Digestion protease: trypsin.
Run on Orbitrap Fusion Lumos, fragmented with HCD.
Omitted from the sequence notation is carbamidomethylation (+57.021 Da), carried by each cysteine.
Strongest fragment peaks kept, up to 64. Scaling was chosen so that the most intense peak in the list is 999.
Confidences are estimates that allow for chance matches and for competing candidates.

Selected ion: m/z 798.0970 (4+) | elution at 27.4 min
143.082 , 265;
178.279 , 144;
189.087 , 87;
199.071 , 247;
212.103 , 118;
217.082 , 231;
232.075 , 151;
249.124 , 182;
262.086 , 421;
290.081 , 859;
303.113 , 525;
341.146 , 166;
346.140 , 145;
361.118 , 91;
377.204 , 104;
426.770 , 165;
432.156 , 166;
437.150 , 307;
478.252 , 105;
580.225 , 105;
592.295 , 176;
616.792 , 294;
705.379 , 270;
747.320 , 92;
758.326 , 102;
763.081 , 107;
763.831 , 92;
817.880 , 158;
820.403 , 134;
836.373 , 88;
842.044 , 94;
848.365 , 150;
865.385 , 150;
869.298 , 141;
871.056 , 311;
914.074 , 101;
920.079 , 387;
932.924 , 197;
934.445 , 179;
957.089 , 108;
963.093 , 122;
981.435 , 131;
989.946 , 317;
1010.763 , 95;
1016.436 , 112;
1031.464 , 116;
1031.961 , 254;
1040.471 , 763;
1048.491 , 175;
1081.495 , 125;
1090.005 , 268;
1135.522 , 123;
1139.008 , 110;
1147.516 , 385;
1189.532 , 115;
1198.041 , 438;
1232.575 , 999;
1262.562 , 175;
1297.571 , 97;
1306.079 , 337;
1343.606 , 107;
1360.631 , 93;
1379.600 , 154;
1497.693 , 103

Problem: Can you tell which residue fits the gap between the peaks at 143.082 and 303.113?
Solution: The spacing comes out at 160.031. That corresponds to cysteine (C) with carbamidomethylation, residue mass 160.031.

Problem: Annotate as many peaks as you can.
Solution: 143.082 [b2]; 189.087 [int(SE-28)]; 199.071 [int(SE-18)]; 217.082 [int(SE)]; 232.075 [int(AC)]; 262.086 [int(CE-28)]; 290.081 [int(CE)]; 303.113 [b3]; 361.118 [int(ACE)]; 377.204 [y3]; 432.156 [b4]; 437.150 [int(CEF)]; 478.252 [y4]; 592.295 [y5]; 616.792 [y11^2+]; 705.379 [y6]; 817.880 [y14^2+]; 820.403 [y7]; 842.044 [y22^3+]; 871.056 [y23^3+]; 920.079 [y24^3+]; 932.924 [y16^2+]; 934.445 [y8]; 963.093 [y25^3+]; 981.435 [y17-17^2+]; 989.946 [y17^2+]; 1016.436 [y26^3+]; 1031.464 [y9-17]; 1031.961 [y18-17^2+]; 1040.471 [y18^2+]; 1048.491 [y9]; 1081.495 [y19-17^2+]; 1090.005 [y19^2+]; 1135.522 [y10]; 1139.008 [y20-17^2+]; 1147.516 [y20^2+]; 1189.532 [y21-17^2+]; 1198.041 [y21^2+]; 1232.575 [y11]; 1262.562 [y22^2+]; 1297.571 [y23-17^2+]; 1306.079 [y23^2+]; 1343.606 [y12-17]; 1360.631 [y12]; 1497.693 [y13]

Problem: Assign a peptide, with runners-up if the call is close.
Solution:
1. AACEFSETDVTNTEHHQPSNNDLNTTEK (99%)

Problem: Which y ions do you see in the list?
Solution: y3, y4, y5, y6, y7, y8, y9, y10, y11, y12, y13, y14, y16, y17, y18, y19, y20, y21, y22, y23, y24, y25 and y26.

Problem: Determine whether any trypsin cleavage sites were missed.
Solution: None.